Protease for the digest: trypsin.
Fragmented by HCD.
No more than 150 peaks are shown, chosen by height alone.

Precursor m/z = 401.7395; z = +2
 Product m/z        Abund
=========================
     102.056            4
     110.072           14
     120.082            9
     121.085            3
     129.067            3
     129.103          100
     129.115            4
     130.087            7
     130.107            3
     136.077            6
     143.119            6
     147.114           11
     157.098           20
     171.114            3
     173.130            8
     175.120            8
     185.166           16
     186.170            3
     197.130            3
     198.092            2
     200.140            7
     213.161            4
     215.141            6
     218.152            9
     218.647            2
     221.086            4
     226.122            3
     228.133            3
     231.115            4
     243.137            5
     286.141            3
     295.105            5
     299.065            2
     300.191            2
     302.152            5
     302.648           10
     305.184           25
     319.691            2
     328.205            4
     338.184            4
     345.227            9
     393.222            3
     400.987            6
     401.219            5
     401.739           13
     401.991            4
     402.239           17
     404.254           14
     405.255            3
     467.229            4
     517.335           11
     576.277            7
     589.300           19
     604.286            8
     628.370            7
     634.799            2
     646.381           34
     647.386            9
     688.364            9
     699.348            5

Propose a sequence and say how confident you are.
1. GVEIVSAK	firm, 99%

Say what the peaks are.
102.06 is Imm-E, 129.10 is a(2), 130.09 is y(1)-NH3, 130.11 is a(2) iso1, 147.11 is y(1), 157.10 is b(2), 185.17 is internal IV-CO, 186.17 is internal IV-CO iso1, 200.14 is y(2)-H2O, 213.16 is internal IV, 215.14 is internal EI-CO, 218.15 is y(2), 243.14 is internal EI, 286.14 is b(3), 300.19 is internal IVS, 305.18 is y(3), 393.22 is parent-NH3^2, 401.74 is parent^2, 404.25 is y(4), 405.26 is y(4) iso1, 517.34 is y(5), 628.37 is y(6)-H2O, 646.38 is y(6), 647.39 is y(6) iso1

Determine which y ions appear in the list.
y1, y2, y3, y4, y5 and y6.

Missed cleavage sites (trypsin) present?
None.